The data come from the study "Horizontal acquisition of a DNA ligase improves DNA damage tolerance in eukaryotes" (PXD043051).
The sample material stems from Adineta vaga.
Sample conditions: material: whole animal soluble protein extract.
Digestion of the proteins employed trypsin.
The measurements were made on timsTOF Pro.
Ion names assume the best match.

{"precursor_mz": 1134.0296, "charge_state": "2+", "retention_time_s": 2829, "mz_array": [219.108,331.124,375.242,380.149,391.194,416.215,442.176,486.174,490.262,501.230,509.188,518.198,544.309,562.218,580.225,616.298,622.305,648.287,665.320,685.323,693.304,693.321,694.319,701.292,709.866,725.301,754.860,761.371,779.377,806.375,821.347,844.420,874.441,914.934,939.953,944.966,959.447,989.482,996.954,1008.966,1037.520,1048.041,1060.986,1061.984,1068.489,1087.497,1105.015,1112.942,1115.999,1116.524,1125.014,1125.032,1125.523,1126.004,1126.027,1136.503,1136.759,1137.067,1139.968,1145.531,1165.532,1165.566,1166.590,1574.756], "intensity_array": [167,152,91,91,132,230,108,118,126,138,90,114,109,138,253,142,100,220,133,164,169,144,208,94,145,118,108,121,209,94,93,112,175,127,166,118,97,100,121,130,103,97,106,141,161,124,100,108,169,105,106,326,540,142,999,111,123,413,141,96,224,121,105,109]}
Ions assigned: parent-NH3 2+ isotope = 1126.027, parent-NH3 2+ = 1125.523, b(5) = 580.225, y(5) = 648.287, y(14)-NH3 2+ = 779.377, y(7) = 874.441, b(6) = 693.304, y(4)-H2O = 501.230, b(5)-H2O = 562.218, a(6) = 665.320, y(6) = 761.371, y(10) = 1165.566, y(15) 2+ = 844.420, y(14) = 1574.756, b(19) 2+ = 1060.986, parent-H2O 2+ = 1125.014, y(8) = 1037.520, b(3) = 380.149, b(4) = 509.188
Leading candidate: EYSEALQAGH[+15.9949]GAYLLEQDEK (confidence 0.70)